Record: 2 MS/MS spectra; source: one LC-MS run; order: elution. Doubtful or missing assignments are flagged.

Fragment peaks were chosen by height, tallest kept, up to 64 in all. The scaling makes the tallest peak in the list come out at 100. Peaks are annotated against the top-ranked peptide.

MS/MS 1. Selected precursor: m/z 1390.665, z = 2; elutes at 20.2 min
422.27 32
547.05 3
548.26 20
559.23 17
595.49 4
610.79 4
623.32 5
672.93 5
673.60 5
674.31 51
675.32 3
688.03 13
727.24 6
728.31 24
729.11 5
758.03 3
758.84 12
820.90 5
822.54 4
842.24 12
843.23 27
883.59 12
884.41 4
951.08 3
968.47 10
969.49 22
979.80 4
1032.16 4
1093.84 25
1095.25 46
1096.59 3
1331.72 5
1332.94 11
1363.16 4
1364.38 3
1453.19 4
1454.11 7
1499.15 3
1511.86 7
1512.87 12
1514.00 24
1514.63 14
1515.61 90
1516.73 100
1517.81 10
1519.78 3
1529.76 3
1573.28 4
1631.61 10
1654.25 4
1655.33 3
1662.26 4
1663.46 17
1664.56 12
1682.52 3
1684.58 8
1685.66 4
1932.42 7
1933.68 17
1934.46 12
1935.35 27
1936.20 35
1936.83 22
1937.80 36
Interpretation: unassigned

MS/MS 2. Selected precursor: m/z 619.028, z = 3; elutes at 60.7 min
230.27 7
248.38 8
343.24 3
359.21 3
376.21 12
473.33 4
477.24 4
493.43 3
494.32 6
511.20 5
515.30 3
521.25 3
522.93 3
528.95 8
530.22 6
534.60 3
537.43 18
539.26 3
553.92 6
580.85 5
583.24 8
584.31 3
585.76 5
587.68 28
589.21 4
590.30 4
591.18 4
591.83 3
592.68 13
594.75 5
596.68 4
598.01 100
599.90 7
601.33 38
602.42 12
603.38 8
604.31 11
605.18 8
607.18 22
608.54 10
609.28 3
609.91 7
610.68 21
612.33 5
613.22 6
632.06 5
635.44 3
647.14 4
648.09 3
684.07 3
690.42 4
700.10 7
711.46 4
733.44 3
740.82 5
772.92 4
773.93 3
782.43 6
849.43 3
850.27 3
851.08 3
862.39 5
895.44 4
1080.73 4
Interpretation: none found

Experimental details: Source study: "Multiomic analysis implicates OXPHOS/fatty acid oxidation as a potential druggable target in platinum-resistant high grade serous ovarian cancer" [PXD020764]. Biological source: Homo sapiens. Conditions of this sample: material: cells; health: high grade serous ovarian cancer; extract: acetyl-lysine peptide enrichment (acetylome); multiplexed conditions: cell line pairs (platinum-sensitive and resistant), carboplatin 8 h, 24 h or vehicle, plus bridge channel. The digesting enzyme was trypsin. Setup: Orbitrap Fusion, CID. Fragments were measured at unit resolution, so match them within 0.5 m/z.